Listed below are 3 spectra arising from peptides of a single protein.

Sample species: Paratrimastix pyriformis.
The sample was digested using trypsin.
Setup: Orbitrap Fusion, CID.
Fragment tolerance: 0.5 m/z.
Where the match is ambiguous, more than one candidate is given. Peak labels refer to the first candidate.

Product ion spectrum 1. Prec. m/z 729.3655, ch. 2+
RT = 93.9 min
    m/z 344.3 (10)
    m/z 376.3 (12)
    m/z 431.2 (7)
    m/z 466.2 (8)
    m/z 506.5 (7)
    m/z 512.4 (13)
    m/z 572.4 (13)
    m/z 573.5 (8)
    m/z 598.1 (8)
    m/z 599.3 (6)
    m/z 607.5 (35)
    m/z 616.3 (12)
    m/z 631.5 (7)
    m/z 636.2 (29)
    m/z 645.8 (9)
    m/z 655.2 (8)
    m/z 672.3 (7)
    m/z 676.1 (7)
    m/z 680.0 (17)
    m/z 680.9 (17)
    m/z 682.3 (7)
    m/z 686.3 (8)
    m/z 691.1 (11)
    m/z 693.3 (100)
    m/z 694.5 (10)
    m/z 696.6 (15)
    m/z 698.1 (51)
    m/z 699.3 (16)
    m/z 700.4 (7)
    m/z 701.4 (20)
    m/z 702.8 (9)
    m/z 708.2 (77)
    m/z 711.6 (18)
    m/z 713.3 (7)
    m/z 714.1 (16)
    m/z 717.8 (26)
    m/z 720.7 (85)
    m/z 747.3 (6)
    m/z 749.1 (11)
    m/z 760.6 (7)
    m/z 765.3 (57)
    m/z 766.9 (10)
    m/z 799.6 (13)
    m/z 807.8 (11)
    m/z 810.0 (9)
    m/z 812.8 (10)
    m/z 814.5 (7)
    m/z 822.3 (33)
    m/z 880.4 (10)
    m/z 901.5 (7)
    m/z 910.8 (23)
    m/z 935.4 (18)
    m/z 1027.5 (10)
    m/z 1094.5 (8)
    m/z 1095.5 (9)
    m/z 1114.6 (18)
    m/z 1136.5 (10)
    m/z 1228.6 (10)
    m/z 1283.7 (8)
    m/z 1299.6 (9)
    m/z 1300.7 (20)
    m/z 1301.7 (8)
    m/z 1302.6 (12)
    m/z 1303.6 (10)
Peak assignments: 636.2 is y(5); 765.3 is y(6); 880.4 is y(7); 1027.5 is y(8); 1114.6 is y(9); 344.3 is b(1); 431.2 is b(2); 693.3 is b(4); 822.3 is b(5); 935.4 is b(6); 1136.5 is b(8); 1283.7 is b(9); 747.3 is y(6)-H2O; 676.1 is b(4)-NH3; 720.7 is precursor-H2O++; 694.5 is b(4) iso1
Assignment: (+229.16)-NSFDEISNFR
Estimated probability: 99%

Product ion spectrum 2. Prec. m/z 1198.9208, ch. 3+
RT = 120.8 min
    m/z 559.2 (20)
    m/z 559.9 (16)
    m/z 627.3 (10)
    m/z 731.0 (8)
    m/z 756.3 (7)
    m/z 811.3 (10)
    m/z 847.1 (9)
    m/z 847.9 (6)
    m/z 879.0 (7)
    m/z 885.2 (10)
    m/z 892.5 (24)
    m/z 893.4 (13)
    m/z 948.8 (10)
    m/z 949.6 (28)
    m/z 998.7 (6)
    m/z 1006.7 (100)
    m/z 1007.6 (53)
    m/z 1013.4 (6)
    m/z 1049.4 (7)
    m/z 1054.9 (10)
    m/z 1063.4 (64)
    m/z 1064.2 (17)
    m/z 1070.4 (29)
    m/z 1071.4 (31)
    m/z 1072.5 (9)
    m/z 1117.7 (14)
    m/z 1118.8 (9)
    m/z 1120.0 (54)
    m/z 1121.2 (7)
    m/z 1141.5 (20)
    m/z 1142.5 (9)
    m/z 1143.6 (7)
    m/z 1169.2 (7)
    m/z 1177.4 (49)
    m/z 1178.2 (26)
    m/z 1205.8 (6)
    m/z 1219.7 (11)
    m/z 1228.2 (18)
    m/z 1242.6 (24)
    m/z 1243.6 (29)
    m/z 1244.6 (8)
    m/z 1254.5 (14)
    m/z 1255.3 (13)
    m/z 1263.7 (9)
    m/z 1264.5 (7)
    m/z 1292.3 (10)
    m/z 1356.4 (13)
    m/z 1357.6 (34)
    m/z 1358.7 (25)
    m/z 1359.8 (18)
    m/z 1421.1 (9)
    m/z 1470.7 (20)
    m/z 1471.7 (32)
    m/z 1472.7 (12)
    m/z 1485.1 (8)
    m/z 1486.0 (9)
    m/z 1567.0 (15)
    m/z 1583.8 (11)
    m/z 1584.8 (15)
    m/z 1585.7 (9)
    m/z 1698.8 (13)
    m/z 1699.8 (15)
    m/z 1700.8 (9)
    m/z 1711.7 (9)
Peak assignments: 627.3 is y(5); 756.3 is y(6); 1013.4 is y(8); 1070.4 is y(9); 1141.5 is y(10); 1242.6 is y(11); 1357.6 is y(12); 1470.7 is y(13); 1583.8 is y(14); 1698.8 is y(15); 1117.7 is b(6); 731.0 is b(9)++; 811.3 is b(10)++; 892.5 is b(11)++; 1006.7 is b(13)++; 1063.4 is b(14)++; 1120.0 is b(15)++; 1177.4 is b(16)++; 1485.1 is b(22)++; 1142.5 is y(10) iso1; 1358.7 is y(12) iso1; 1699.8 is y(15) iso1
Assignment: (+229.16)-K(+229.16)QTSVDNQTC(+57.02)YLDILDTAGQEEYSAMR
Estimated probability: 99%

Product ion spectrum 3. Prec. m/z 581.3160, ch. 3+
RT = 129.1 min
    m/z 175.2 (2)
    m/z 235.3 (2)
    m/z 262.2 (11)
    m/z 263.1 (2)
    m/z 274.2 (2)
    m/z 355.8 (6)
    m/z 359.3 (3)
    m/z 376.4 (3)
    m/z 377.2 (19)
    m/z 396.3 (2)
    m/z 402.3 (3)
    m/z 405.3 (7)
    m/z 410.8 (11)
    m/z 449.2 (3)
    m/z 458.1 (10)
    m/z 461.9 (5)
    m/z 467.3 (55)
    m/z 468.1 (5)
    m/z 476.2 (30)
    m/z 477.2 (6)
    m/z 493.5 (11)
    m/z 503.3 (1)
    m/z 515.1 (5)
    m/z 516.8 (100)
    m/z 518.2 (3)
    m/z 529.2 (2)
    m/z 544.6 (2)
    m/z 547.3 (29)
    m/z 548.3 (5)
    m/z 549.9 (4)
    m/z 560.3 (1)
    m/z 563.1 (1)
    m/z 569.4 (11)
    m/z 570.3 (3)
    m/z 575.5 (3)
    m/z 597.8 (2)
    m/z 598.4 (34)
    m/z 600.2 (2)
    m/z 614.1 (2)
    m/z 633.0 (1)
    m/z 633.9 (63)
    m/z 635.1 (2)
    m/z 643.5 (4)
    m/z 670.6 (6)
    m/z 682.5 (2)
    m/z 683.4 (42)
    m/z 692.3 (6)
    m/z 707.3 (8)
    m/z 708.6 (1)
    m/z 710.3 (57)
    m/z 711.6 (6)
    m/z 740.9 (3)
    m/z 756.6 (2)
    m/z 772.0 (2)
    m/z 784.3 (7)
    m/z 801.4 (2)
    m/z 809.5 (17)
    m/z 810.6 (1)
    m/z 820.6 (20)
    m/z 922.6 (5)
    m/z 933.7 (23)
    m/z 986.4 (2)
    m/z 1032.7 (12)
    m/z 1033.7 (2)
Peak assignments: 262.2 is y(2); 377.2 is y(3); 476.2 is y(4); 547.3 is y(5); 710.3 is y(6); 355.8 is y(6)++; 809.5 is y(7); 405.3 is y(7)++; 922.6 is y(8); 461.9 is y(8)++; 503.3 is b(3); 560.3 is b(4); 707.3 is b(5); 820.6 is b(6); 410.8 is b(6)++; 933.7 is b(7); 467.3 is b(7)++; 1032.7 is b(8); 516.8 is b(8)++; 598.4 is b(9)++; 633.9 is b(10)++; 683.4 is b(11)++; 740.9 is b(12)++; 692.3 is y(6)-H2O; 458.1 is b(7)-H2O++ or y(4)-H2O; 477.2 is y(4) iso1; 548.3 is y(5) iso1; 810.6 is y(7) iso1; 1033.7 is b(8) iso1
Assignment: (+229.16)-SGEGFLLVYAVDSR
Estimated probability: 99%

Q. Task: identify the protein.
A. transketolase (PAPYR_458, A0ABQ8UYJ8).

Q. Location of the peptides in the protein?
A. KQTSVDNQTCYLDILDTAGQEEYSAMR (12-38), SGEGFLLVYAVDSR (44-57), NSFDEISNFR (58-67).

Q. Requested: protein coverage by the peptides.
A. A total of 51 of 854 residues (6%).